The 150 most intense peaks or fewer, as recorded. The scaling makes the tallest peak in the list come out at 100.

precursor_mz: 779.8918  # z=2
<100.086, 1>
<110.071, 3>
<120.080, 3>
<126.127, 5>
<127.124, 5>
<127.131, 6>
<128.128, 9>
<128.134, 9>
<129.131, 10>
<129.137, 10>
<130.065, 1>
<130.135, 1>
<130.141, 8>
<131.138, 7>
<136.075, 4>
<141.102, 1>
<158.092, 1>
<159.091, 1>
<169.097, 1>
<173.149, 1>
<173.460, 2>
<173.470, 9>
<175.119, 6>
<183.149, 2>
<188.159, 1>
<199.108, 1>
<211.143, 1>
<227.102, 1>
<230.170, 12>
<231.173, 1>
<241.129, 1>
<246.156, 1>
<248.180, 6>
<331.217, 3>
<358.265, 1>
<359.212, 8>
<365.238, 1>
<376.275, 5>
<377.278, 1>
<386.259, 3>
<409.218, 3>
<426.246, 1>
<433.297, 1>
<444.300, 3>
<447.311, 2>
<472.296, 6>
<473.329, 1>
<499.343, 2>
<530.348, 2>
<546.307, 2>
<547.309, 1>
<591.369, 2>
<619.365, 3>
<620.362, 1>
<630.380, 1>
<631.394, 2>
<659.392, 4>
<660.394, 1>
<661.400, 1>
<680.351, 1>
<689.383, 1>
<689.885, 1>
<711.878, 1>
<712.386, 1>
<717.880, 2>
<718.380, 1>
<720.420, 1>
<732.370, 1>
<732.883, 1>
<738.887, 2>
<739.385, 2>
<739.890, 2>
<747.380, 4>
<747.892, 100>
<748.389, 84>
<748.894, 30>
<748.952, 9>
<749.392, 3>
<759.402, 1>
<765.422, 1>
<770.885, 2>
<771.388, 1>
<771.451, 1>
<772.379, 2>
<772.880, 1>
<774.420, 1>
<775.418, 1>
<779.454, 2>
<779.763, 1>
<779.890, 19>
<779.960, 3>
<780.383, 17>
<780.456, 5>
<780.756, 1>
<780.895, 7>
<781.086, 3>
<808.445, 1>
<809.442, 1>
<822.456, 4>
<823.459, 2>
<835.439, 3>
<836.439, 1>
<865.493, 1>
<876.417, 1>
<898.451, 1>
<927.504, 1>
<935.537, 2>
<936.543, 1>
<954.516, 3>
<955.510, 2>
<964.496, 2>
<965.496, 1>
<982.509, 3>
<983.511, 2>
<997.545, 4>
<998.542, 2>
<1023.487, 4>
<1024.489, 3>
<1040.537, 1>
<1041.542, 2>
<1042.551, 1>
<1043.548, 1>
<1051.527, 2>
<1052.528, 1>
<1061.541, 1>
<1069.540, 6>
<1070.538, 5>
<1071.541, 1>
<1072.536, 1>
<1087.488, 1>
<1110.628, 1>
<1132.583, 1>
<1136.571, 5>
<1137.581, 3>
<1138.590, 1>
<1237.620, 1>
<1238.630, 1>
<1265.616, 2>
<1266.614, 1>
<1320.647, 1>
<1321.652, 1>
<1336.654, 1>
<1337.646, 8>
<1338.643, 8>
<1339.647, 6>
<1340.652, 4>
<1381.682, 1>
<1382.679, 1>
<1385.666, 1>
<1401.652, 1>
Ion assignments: y1 +R 175.119; y9 1087.488; b1 +(+229.16)-E 359.212; b2 +I 472.296; b3 +F 619.365; b5 +ES 835.439; b6 +F 982.509; b7 +S 1069.540; b9 +PA 1237.620; y1-NH3 158.092; y4-CH4SO 426.246; y7-CH4SO 747.380; y8-CH4SO 876.417; y9-CH4SO 1023.487; y10-CH4SO 1136.571; b6-H2O 964.496; b7-H2O 1051.527; a1 331.217; a2 444.300; a3 591.369; a6 954.516; a7 1041.542; parent-CH4SO²⁺ 747.892; parent-H2O²⁺ 770.885; parent²⁺ 779.890; Imm-F 120.080; intact tag 230.170; reporter ion 126.127; reporter ion 127.124; reporter ion 127.131; reporter ion 128.128; reporter ion 128.134; reporter ion 129.131; reporter ion 129.137; reporter ion 130.135; reporter ion 130.141; reporter ion 131.138; intact tag 13C 231.173; parent-CH4SO²⁺ 13C 748.389; parent-CH4SO²⁺ 13C2 748.894; parent-CH4SO²⁺ 13C3 749.392; parent-H2O²⁺ 13C 771.388; b5 13C 836.439; b6-H2O 13C 965.496; b6 13C 983.511; y9-CH4SO 13C 1024.489; a7 13C 1042.551; a7 13C2 1043.548; b7-H2O 13C 1052.528; b7 13C 1070.538; b7 13C2 1071.541; b7 13C3 1072.536; y10-CH4SO 13C 1137.581; y10-CH4SO 13C2 1138.590; b9 13C 1238.630
Sequence: (+229.16)-EIFESFSPAM(+15.99)R
How sure: near certain, 99%
Elemental formula: C67[13C]4H108N15[15N]O21S; Calculated mass: 1557.7700 Da; Backbone bonds with an ion: 8 of 10; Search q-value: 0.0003; Protein's organism: Chaetomium thermophilum; Neutral mass: 1557.769 Da

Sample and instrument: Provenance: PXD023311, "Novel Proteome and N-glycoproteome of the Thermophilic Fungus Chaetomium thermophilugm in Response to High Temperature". Material from Thermochaetoides thermophila was analysed. Sample conditions: strain: CGMCC 3.17990; material: mycelium; medium: CCM medium; time: 3 days growth; temperature: 30, 50 and 55 °C mixed in one TMT set; fraction: 4. Proteins were cut into peptides with trypsin. Spectra were acquired by HCD fragmentation; the instrument was Q Exactive Plus.